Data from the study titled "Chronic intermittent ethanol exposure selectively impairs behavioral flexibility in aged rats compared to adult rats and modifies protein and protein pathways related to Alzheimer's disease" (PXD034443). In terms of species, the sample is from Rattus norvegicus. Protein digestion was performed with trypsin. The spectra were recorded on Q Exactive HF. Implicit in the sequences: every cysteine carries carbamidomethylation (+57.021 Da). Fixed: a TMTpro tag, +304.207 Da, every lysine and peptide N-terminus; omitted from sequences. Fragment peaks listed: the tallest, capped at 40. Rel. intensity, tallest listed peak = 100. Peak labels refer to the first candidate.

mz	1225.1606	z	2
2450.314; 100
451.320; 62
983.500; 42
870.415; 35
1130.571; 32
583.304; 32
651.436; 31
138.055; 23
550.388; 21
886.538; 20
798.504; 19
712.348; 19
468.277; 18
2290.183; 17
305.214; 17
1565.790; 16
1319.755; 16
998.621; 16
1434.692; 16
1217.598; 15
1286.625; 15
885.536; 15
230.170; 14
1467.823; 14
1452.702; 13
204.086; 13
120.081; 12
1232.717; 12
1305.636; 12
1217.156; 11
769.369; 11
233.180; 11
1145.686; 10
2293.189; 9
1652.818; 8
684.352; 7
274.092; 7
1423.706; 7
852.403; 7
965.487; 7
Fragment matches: y1 +K at 451.320, y2 +V at 550.388, y3 +T at 651.436, y4 +F at 798.504, y5 +S at 885.536, y6 +L at 998.621, y7 +F at 1145.686, y8 +S at 1232.717, y9 +S at 1319.755, b1 +Y at 468.277, b2 +D at 583.304, b3 +E at 712.348, b4 +G at 769.369, b5 +T at 870.415, b6 +L at 983.500, b7 +F at 1130.571, b8 +S at 1217.598, b5-H2O at 852.403, b6-H2O at 965.487, b9-H2O at 1286.625, a3 at 684.352, Imm-F at 120.081, tag ion at 305.214
Best candidate: YDEGTLFSSFLSFTVK
How sure: 99%
PTMs: only the fixed ones | Calculated mass: 2448.3074 Da | Mass error: -0.3 ppm | Explained intensity: 60% | Source protein: Calcium-dependent secretion activator 1 (Cadps, Q62717) | Species: Rattus norvegicus | Precursor neutral mass: 2448.307 Da